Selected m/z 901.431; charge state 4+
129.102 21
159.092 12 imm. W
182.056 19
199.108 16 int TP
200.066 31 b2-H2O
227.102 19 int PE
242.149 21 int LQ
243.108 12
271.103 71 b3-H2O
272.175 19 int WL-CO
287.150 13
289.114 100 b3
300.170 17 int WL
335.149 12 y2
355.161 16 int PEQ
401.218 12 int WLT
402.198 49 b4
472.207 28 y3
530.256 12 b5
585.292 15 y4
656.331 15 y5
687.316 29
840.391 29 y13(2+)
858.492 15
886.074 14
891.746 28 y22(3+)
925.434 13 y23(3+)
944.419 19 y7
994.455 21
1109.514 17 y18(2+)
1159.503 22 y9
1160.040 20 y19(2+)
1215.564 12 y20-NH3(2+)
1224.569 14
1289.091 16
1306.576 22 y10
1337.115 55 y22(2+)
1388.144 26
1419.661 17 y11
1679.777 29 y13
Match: (+43.01)-SSALQWLTPEQTSGKEHPYLFSQC(+57.02)QAIHC(+57.02)R (firm)
Mods: carbamylation on the N-terminus, carbamidomethylation on C24 and carbamidomethylation on C29
Chemical formula: C156H236N46O49S2
Calculated monoisotopic mass: 3601.6831 Da
Matched intensity: 79%
Protein match: Leukotriene A-4 hydrolase (LTA4H, P09960)
Location: 113-142
Neutral mass: 3601.695 Da

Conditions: Sample from Homo sapiens. Experimental condition: clinical group: histologically normal; time: adult; material: natural killer cells; extract: basic reversed-phase peptide fractionation; method: basic reversed-phase fractionation, LTQ Orbitrap Elite; fraction: 25. Peptides were produced with trypsin as the protease. Fragment ions were generated by HCD.